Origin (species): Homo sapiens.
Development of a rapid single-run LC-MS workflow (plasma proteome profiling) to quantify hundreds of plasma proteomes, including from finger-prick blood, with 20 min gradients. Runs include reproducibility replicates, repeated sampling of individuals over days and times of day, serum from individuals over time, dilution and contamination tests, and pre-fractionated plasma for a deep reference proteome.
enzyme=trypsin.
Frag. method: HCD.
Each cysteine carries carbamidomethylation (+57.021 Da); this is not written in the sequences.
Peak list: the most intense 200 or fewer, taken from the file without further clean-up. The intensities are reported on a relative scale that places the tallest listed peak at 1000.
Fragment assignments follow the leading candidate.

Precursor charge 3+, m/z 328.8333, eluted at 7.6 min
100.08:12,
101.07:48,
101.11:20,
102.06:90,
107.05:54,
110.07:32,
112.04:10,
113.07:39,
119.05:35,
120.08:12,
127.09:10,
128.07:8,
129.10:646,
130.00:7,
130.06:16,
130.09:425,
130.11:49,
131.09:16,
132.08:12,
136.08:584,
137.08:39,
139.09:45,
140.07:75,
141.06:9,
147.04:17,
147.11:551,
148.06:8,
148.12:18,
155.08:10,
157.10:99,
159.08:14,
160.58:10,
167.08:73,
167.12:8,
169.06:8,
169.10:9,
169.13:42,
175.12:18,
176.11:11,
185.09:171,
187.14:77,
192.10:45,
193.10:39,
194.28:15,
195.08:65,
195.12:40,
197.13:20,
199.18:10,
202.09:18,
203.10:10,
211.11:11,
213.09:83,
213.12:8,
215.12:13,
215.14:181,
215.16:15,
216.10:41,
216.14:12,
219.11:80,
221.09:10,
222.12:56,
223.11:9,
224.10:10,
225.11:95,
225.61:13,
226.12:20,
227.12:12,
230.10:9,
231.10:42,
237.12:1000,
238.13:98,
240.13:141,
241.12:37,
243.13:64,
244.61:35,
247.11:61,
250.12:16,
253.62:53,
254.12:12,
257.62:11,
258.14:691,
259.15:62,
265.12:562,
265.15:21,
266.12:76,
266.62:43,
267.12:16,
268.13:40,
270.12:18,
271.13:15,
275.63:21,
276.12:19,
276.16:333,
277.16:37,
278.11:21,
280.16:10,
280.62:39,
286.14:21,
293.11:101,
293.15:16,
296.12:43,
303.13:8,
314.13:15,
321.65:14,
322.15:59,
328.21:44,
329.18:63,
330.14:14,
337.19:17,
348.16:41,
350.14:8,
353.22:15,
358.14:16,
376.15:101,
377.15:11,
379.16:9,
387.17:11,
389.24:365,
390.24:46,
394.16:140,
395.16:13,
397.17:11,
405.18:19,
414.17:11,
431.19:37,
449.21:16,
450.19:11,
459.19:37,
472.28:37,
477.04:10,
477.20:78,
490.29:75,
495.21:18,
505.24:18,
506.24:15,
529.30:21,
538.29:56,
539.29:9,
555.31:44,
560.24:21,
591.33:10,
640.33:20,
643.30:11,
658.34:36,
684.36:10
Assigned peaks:
* 147.11 = y1
* 276.16 = y2
* 389.24 = y3
* 195.12 = y3++
* 490.29 = y4
* 265.12 = b2
* 394.16 = b3
* 495.21 = b4
* 129.10 = y1-H2O
* 130.09 = y1-NH3
* 258.14 = y2-H2O
* 472.28 = y4-H2O
* 247.11 = b2-H2O
* 376.15 = b3-H2O
* 477.20 = b4-H2O
* 237.12 = a2
* 185.09 = int TT-H2O
* 187.14 = int TL-CO
* 197.13 = int TL-H2O
* 203.10 = int TT
* 213.09 = int ET-H2O
* 215.14 = int TL
* 231.10 = int ET
* 243.13 = int LE
* 293.11 = int YE
* 101.11 = immonium K
* 102.06 = immonium E
* 136.08 = immonium Y
* 131.09 = y1-NH3 M+1
* 137.08 = immonium Y M+1
* 148.12 = y1 M+1
* 216.14 = int TL M+1
* 238.13 = a2 M+1
* 259.15 = y2-H2O M+1
* 266.12 = b2 M+1
* 267.12 = b2 M+2
* 277.16 = y2 M+1
* 377.15 = b3-H2O M+1
* 390.24 = y3 M+1
* 395.16 = b3 M+1
First choice: TYETTLEK
Confidence: confident, 99%
Modifications: none
Calculated mass: 983.4811 Da
Precursor error: -3.1 ppm
Cleavages seen: 6 of 7
Source protein: Albumin (ALB, P02768)
Residues: 376-383
Precursor neutral mass: 983.478 Da